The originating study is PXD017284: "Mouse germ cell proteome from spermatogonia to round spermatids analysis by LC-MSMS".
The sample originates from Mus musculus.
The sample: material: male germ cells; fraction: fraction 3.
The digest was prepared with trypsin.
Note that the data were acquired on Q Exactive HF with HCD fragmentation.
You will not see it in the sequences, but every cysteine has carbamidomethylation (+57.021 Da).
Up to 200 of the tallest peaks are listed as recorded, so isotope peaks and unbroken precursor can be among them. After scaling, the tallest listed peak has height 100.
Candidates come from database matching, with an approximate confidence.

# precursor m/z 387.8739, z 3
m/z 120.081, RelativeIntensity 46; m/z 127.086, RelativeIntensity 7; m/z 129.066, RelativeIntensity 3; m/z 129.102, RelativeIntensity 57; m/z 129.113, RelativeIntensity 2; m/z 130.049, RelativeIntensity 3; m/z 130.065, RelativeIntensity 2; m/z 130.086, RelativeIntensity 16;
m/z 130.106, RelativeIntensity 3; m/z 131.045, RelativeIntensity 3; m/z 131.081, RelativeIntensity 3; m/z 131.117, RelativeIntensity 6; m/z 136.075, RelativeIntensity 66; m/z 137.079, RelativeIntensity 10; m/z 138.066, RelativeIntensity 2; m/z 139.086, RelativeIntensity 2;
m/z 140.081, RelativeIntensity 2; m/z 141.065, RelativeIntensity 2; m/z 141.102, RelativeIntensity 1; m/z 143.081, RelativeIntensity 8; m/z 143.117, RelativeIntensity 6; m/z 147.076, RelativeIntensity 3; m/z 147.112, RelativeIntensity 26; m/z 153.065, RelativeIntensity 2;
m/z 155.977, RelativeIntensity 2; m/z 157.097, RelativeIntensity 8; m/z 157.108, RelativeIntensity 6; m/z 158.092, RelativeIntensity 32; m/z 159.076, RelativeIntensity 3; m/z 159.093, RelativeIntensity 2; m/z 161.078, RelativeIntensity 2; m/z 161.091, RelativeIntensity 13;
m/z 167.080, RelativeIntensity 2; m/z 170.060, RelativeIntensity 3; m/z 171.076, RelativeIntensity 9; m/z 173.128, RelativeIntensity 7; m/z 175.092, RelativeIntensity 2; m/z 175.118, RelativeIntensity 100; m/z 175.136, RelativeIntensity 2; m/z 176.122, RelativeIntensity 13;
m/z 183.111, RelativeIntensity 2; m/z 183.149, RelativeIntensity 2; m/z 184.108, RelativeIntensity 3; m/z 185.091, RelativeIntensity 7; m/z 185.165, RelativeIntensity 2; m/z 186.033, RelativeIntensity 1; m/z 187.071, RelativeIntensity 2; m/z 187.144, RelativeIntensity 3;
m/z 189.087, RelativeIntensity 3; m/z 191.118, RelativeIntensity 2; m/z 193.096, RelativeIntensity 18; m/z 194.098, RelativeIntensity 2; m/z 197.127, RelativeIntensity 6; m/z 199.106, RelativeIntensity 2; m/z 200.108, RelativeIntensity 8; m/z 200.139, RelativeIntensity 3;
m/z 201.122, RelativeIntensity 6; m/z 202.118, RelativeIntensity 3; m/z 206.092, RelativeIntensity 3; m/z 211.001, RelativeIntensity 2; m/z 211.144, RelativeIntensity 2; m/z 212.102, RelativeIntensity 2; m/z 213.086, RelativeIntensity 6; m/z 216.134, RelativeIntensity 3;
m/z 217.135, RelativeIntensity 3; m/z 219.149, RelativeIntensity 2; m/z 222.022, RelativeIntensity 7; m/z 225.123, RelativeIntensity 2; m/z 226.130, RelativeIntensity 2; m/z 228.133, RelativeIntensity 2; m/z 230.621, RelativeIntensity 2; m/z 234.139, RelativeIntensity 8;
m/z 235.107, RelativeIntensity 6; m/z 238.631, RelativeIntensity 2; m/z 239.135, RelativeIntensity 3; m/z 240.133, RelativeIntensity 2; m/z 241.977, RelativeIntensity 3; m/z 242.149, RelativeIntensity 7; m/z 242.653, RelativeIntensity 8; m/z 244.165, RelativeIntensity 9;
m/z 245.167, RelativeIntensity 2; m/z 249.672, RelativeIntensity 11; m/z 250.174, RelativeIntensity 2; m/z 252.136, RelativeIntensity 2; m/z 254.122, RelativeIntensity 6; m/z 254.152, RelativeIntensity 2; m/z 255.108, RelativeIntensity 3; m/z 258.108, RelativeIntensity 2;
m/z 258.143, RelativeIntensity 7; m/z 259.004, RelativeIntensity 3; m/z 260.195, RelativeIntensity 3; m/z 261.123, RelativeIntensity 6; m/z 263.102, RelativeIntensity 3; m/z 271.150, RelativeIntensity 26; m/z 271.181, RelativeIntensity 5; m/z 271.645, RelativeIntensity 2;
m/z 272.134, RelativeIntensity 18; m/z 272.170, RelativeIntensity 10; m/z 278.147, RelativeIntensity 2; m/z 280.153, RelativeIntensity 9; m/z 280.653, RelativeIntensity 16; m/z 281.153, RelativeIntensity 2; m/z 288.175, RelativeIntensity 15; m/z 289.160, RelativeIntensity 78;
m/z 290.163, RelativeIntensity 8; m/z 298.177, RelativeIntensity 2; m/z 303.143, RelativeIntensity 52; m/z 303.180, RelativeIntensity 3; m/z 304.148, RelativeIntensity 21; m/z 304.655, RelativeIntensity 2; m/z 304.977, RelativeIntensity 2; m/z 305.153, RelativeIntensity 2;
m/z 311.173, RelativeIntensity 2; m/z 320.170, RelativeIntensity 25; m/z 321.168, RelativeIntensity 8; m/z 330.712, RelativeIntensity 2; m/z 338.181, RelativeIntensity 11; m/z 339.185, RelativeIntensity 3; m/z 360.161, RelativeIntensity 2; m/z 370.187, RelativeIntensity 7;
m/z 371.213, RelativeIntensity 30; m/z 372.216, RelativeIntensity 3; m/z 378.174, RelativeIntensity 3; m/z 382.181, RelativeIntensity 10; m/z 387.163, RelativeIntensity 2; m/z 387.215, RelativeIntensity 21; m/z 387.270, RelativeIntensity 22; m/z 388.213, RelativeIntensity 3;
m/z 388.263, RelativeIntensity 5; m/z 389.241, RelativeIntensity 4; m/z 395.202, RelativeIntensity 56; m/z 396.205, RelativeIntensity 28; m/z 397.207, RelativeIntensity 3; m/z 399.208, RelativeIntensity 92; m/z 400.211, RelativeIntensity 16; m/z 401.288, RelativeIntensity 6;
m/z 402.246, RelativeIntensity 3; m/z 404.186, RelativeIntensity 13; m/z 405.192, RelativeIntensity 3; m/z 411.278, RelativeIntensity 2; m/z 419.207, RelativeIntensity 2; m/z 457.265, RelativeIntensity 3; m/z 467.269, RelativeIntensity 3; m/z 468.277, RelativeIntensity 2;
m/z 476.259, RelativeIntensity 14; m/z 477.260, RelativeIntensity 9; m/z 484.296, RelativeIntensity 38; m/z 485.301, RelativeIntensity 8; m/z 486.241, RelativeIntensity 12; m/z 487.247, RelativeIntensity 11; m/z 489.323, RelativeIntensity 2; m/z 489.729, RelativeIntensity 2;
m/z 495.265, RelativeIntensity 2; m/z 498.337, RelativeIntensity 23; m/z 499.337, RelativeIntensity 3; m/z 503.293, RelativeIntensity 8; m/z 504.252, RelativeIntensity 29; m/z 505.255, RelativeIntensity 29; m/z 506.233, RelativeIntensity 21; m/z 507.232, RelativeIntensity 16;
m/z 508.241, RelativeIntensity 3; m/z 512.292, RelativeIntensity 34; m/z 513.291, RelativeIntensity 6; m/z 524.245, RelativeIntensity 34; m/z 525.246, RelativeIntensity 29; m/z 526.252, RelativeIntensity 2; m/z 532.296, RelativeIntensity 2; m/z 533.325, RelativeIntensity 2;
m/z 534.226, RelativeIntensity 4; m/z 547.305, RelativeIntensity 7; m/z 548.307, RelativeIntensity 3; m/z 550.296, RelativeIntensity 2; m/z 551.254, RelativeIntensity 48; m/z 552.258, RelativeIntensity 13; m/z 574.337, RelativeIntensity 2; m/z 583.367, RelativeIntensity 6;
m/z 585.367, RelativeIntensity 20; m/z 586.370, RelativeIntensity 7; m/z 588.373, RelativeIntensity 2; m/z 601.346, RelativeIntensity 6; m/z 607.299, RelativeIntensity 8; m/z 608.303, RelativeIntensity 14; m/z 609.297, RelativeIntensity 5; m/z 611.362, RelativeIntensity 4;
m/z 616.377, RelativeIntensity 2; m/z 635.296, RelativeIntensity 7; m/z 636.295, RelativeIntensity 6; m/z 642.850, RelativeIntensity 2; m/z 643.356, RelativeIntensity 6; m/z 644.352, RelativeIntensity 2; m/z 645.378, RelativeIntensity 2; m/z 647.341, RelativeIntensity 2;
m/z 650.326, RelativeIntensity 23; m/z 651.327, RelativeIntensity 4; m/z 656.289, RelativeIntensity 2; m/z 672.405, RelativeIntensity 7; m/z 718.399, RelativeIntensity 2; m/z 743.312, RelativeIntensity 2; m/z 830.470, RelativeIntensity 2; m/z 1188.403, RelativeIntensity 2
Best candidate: RNQIVFDNR (prob. 99%)
Modifications: none
Molecular formula: C49H80N18O15
Theoretical neutral mass: 1160.6051 Da
Mass error: -4.5 ppm
Explained intensity: 36%
Protein match: Protein enabled homolog (Enah, E9QKR1)
Organism: Mus musculus
Neutral mass: 1160.600 Da
Residues the ladder does not order: R1-N2
Labelled peaks:
120.081,Imm-F
129.113,a1
157.108,y1-H2O
158.092,y1-NH3
159.093,y1-NH3 M+1
175.118,y1
176.122,y1 M+1
200.108,b3^2+
254.122,b2-NH3
271.150,b2
272.134,y2-NH3
289.160,y2
290.163,y2 M+1
371.213,a3
372.216,a3 M+1
382.181,b3-NH3
399.208,b3
400.211,b3 M+1
404.186,y3
405.192,y3 M+1
484.296,a4
485.301,a4 M+1
495.265,b4-NH3
512.292,b4
513.291,b4 M+1
534.226,y4-NH3
551.254,y4
552.258,y4 M+1
583.367,a5
611.362,b5
650.326,y5
651.327,y5 M+1
Likely also present: YRPSMEGYR, 3+, precursor 386.85. Ions: b2 320.170, y2 338.181, y3 395.202, b4 504.252, y4 524.245, b5 635.296